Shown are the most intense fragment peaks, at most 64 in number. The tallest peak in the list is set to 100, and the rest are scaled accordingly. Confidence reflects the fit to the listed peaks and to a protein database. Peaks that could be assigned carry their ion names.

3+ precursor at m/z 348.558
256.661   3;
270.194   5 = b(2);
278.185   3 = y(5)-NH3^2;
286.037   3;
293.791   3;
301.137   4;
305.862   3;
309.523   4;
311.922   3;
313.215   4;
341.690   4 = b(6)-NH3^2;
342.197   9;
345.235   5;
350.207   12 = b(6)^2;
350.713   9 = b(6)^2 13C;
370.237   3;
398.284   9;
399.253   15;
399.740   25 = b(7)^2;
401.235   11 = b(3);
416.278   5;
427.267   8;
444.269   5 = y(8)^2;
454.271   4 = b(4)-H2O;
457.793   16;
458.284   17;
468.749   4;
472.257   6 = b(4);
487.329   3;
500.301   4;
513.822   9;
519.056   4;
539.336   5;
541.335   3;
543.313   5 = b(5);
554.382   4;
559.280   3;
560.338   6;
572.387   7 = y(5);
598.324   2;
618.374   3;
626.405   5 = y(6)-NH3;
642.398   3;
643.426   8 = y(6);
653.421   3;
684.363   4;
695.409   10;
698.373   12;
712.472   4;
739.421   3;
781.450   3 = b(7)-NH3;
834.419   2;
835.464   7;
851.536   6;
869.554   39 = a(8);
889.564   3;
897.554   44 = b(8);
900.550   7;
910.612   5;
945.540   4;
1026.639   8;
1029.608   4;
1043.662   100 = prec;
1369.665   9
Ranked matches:
1. RLMAARVVK [99%]
Mods: none | Elemental formula: C45H86N16O10S | Bonds covered: 8 of 8 | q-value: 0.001 | Protein: ATP-binding cassette sub-family E member 1 (ABCE1, P61221) | Residues: 497-505 | Organism: Homo sapiens | Observed mass: 1042.652 Da

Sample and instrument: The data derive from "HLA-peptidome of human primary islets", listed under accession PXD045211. The specimen is from Homo sapiens. Experimental condition: material: pancreatic islets; clinical group: non-diabetic donor; treatment: none (untreated); extract: HLA class I-bound peptides (W6/32 immunoprecipitation). Take into account that no protease digestion was applied to these peptides. Acquisition instrument: timsTOF SCP.